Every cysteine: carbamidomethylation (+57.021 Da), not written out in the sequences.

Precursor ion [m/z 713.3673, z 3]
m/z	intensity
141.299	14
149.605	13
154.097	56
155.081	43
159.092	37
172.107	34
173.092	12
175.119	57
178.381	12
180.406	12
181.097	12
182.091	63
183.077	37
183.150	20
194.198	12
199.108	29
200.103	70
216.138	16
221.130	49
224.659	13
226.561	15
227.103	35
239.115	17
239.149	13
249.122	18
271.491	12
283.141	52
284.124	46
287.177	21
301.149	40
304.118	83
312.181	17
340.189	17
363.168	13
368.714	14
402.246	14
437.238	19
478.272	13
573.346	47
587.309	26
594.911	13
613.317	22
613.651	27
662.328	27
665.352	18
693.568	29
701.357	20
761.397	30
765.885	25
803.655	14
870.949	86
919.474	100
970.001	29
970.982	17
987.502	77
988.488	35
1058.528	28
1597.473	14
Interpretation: QATPPIELDAVWEDIRER (0.90)
Modifications: none
Formula: C94H148N26O31
Monoisotopic mass: 2137.0804 Da
Error: -0.1 ppm
Bonds covered: 8 of 17
Protein match: Pre-mRNA processing factor 40 homolog A (PRPF40A, G3MXT3)
Protein positions: 732-749
Organism: Bos taurus
Peaks accounted for: 155.081 -> internal AT-H2O, 159.092 -> imm. W, 172.107 -> a2+, 173.092 -> internal AT, 175.119 -> y1+, 181.097 -> internal TP-H2O, 182.091 -> b2-H2O+, 183.077 -> b2-NH3+, 199.108 -> internal TP, 200.103 -> b2+, 283.141 -> b3-H2O+, 284.124 -> b3-NH3+, 287.177 -> y4++, 301.149 -> b3+, 340.189 -> internal PIE, 437.238 -> internal PPIE, 573.346 -> y4+, 587.309 -> y9++, 613.317 -> y15+++, 613.651 -> y15+++ 13C, 665.352 -> internal PPIELD, 701.357 -> y11++, 765.885 -> y12++, 870.949 -> y14++, 919.474 -> y15++, 970.001 -> y16++

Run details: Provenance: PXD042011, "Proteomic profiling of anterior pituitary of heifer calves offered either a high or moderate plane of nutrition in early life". Organism: Bos taurus. The sample: material: anterior pituitary; treatment: high plane of nutrition; time: 21 weeks of age. Protease: trypsin. Spectra were recorded on Q Exactive HF using HCD fragmentation.